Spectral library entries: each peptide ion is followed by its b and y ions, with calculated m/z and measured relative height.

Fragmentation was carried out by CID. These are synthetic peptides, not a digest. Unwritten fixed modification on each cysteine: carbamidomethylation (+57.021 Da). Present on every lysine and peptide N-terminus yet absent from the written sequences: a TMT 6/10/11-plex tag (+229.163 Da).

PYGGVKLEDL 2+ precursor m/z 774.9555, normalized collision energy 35
1222.688; 2 = y(9)
1060.656; 5 = b(6)
1059.625; 9 = y(8)
1002.603; 3 = y(7)
945.582; 1 = y(6)
846.513; 3 = y(5)
709.408; 100 = b(9)(2+)
703.398; 4 = b(5)
651.895; 27 = b(8)(2+)
604.329; 2 = b(4)
587.373; 9 = b(7)(2+)
547.308; 2 = b(3)
530.831; 9 = b(6)(2+)
490.286; 5 = b(2)
489.255; 7 = y(4)

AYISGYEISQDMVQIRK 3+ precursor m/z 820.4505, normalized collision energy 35
1882.989; 1 = y(14)
1795.957; 1 = y(13)
1686.825; 2 = b(13)
1575.873; 1 = y(11)
1456.716; 22 = b(11)
1446.830; 2 = y(10)
1341.689; 1 = b(10)
1333.746; 14 = y(9)
1246.714; 4 = y(8)
1213.630; 7 = b(9)
1126.598; 22 = b(8)
1118.655; 10 = y(7)
1080.072; 51 = y(16)(2+)
1042.538; 18 = b(16)(2+)
1013.514; 41 = b(7)
1003.628; 22 = y(6)
998.540; 44 = y(15)(2+)
941.998; 81 = y(14)(2+)
898.482; 30 = y(13)(2+)
884.472; 18 = b(6)
872.588; 12 = y(5)
869.972; 9 = y(12)(2+)
788.440; 88 = y(11)(2+)
773.519; 22 = y(4)
723.919; 46 = y(10)(2+)
721.408; 23 = b(5)
667.377; 20 = y(9)(2+)
664.387; 26 = b(4)
645.461; 7 = y(3)
623.861; 6 = y(8)(2+)
577.355; 28 = b(3)
559.831; 4 = y(7)(2+)
532.377; 9 = y(2)
502.318; 100 = y(6)(2+)
464.271; 30 = b(2)
436.798; 12 = y(5)(2+)
387.263; 4 = y(4)(2+)
376.276; 33 = y(1)
323.234; 1 = y(3)(2+)
301.207; 18 = b(1)

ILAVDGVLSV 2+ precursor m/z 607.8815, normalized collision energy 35
1010.645; 50 = b(8)
897.561; 92 = b(7)
798.492; 12 = b(6)
741.471; 8 = b(5)
626.444; 19 = b(4)
589.319; 100 = y(6)
527.375; 8 = b(3)
474.292; 8 = y(5)
456.338; 4 = b(2)
318.202; 23 = y(3)
205.118; 15 = y(2)

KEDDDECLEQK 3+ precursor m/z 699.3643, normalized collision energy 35
1265.588; 21 = y(8)
1190.594; 2 = b(6)
1150.561; 16 = y(7)
1035.534; 23 = y(6)
906.492; 12 = y(5)
860.909; 14 = b(10)(2+)
831.498; 5 = b(3)
796.879; 58 = b(9)(2+)
746.461; 14 = y(4)
732.358; 33 = b(8)(2+)
675.816; 49 = b(7)(2+)
633.377; 37 = y(3)
595.801; 23 = b(6)(2+)
587.428; 5 = b(1)
531.279; 100 = b(5)(2+)
518.271; 2 = y(6)(2+)
504.334; 26 = y(2)
473.766; 67 = b(4)(2+)
416.252; 70 = b(3)(2+)
376.276; 19 = y(1)
358.739; 7 = b(2)(2+)
294.218; 5 = b(1)(2+)

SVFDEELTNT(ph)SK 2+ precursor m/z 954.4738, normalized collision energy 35
1591.745; 1 = y(11)
1532.672; 3 = b(11)
1492.677; 4 = y(10)
1445.640; 2 = b(10)
1345.609; 4 = y(9)
1264.626; 12 = b(9)
1230.582; 12 = y(8)
1150.583; 10 = b(8)
1101.539; 4 = y(7)
1049.535; 19 = b(7)
972.496; 6 = y(6)
936.451; 100 = b(6)
859.412; 16 = y(5)
807.409; 32 = b(5)
796.376; 4 = y(11)(2+)
758.365; 6 = y(4)
746.842; 4 = y(10)(2+)
678.366; 59 = b(4)
673.308; 2 = y(9)(2+)
644.322; 2 = y(3)
615.794; 1 = y(8)(2+)
563.339; 6 = b(3)
551.273; 2 = y(7)(2+)
486.752; 1 = y(6)(2+)
463.308; 40 = y(2)
416.271; 8 = b(2)
376.276; 16 = y(1)
317.202; 5 = b(1)

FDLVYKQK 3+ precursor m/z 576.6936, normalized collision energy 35
1123.724; 2 = y(5)
1024.656; 7 = y(4)
867.481; 12 = b(5)
861.592; 6 = y(3)
704.418; 23 = b(4)
676.421; 59 = y(7)(2+)
618.908; 100 = y(6)(2+)
612.873; 26 = b(6)(2+)
605.350; 18 = b(3)
562.366; 22 = y(5)(2+)
512.831; 29 = y(4)(2+)
504.334; 21 = y(2)
492.266; 91 = b(2)
431.300; 14 = y(3)(2+)
377.239; 15 = b(1)
376.276; 17 = y(1)
188.642; 3 = y(1)(2+)

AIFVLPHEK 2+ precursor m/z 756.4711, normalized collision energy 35
1211.735; 11 = y(8)
1136.667; 11 = b(8)
1098.651; 24 = y(7)
1007.624; 6 = b(7)
951.582; 16 = y(6)
870.565; 1 = b(6)
852.514; 30 = y(5)
773.512; 74 = b(5)
739.430; 100 = y(4)
660.428; 61 = b(4)
642.377; 13 = y(3)
606.371; 2 = y(8)(2+)
561.360; 34 = b(3)
505.318; 16 = y(2)
504.316; 1 = b(7)(2+)
414.291; 19 = b(2)
376.276; 19 = y(1)
370.219; 1 = y(4)(2+)
301.207; 13 = b(1)

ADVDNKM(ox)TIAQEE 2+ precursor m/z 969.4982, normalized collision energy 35
1637.789; 2 = y(12)
1533.835; 4 = b(10)
1522.762; 10 = y(11)
1462.798; 4 = b(9)
1423.694; 4 = y(10)
1349.714; 1 = b(8)
1308.667; 40 = y(9)
1248.666; 3 = b(7)
1194.624; 3 = y(8)
1101.630; 7 = b(6)
895.972; 83 = b(12)(2+)
837.366; 3 = y(7)
831.450; 58 = b(11)(2+)
767.421; 39 = b(10)(2+)
761.885; 1 = y(11)(2+)
744.373; 9 = b(5)
731.902; 48 = b(9)(2+)
690.330; 1 = y(6)
675.360; 19 = b(8)(2+)
630.330; 100 = b(4)
624.837; 10 = b(7)(2+)
589.283; 1 = y(5)
551.319; 9 = b(6)(2+)
515.303; 5 = b(3)
476.199; 2 = y(4)
416.234; 40 = b(2)
301.207; 3 = b(1)